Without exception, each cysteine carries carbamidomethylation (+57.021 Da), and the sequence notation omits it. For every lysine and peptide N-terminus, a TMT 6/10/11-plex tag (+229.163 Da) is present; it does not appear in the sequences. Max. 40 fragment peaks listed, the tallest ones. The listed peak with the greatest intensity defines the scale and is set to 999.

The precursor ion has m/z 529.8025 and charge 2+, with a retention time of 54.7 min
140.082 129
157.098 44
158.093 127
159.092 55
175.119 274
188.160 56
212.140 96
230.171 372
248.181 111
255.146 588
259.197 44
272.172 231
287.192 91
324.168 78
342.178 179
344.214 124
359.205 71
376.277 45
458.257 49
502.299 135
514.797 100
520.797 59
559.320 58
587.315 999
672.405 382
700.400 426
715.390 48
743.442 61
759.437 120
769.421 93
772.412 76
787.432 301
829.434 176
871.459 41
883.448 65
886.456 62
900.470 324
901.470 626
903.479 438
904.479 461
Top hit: GGWGISPR
Assignment confidence: very strong
Elemental formula: C45[13C]4H76N13[15N]O12 | Bonds covered: 6 of 7 | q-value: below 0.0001 | Measured neutral mass: 1057.590 Da | Stretches of unproven order: W3-G4
What each peak is: 158.093 y1-NH3 | 159.092 immonium W | 175.119 y1 | 230.171 cleaved tag | 255.146 y2-NH3 | 259.197 a1 | 272.172 y2 | 287.192 b1 | 342.178 y3-NH3 | 344.214 b2 | 359.205 y3 | 502.299 a3 | 520.797 prec-H2O^2+ | 559.320 a4 | 587.315 b4 | 672.405 a5 | 700.400 b5 | 715.390 y6 | 759.437 a6 | 769.421 b6-H2O | 772.412 y7 | 787.432 b6

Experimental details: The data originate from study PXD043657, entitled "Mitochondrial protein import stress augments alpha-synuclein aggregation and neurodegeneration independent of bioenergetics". The material is from Mus musculus. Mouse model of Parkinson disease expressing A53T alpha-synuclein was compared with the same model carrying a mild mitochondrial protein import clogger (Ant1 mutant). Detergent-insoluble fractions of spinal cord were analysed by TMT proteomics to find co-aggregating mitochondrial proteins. Sample conditions: material: spinal cord, Triton X-100 insoluble fraction; extract: 0.5% Triton X-100 insoluble fraction. Digested with trypsin. Instrument of acquisition: Orbitrap Fusion Lumos.